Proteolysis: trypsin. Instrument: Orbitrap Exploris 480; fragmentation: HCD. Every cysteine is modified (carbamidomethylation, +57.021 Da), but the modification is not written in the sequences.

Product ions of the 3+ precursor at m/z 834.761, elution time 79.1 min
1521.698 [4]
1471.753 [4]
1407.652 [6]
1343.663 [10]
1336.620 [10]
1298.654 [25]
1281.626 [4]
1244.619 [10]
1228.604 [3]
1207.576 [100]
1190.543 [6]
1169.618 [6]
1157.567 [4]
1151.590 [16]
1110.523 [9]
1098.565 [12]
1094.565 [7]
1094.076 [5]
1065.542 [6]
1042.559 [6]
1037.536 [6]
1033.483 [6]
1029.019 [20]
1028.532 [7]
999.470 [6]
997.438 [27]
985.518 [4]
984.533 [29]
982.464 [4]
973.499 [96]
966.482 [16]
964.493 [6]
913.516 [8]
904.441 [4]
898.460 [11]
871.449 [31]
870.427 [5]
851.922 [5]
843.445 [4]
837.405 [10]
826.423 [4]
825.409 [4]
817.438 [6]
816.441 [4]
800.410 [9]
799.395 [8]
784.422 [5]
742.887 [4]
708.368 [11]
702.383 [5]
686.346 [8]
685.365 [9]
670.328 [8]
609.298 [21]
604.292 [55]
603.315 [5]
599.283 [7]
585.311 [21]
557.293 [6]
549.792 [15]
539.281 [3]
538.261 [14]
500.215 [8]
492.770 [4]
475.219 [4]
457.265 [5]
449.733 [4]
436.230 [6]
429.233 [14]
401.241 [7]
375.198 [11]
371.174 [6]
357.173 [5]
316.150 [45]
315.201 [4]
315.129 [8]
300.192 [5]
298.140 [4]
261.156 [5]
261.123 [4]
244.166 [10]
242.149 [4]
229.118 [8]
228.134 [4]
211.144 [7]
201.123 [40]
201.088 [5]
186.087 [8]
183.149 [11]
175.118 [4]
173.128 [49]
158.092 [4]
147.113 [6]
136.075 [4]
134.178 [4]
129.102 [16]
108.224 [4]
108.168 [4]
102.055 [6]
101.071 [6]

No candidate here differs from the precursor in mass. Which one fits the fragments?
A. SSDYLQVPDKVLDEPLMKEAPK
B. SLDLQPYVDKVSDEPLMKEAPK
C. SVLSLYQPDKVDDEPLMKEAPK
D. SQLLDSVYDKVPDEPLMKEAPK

B fits best. For the b and y ions, the match counts are 9 for A, 19 for B, 10 for C and 10 for D.

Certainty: very strong
Identified fragments:
973.499 → y17++
173.128 → a2
316.150 → b3
201.123 → b2
1029.019 → y18-NH3++
129.102 → y1-H2O
1151.590 → y20++
429.233 → b4
898.460 → b8-H2O
1343.663 → y12
244.166 → y2
1244.619 → y11
685.365 → y6-H2O
799.395 → b7-H2O
913.516 → y8
686.346 → y6-NH3
1028.532 → y18-H2O++
1094.565 → b19++
401.241 → a4
557.293 → b5
102.055 → imm E
101.071 → imm Q
1037.536 → y18++
964.493 → y17-H2O++
1042.559 → y9
147.113 → y1
1094.076 → y19++
457.265 → y8++
357.173 → internal-DLQ
702.383 → internal-PYVDKV
603.315 → internal-PYVDK
843.445 → y15++
136.075 → imm Y
475.219 → internal-PYVD
315.201 → y3
1157.567 → y10
298.140 → b3-H2O
539.281 → b5-H2O
Probable second peptide in the scan: SLVGKAEDAINAEPLCEVAYNNK/3 at m/z 835.75, with y2 261.156, b3 300.192, y3 375.198, y4 538.261, y5 609.298, y6 708.368, b8 800.410, y7 837.405, b9 871.449, b10 984.533, y8 997.438, y9 1110.523, b12 1169.618, y10 1207.576, b13 1298.654, y11 1336.620, y12 1407.652, y13 1521.698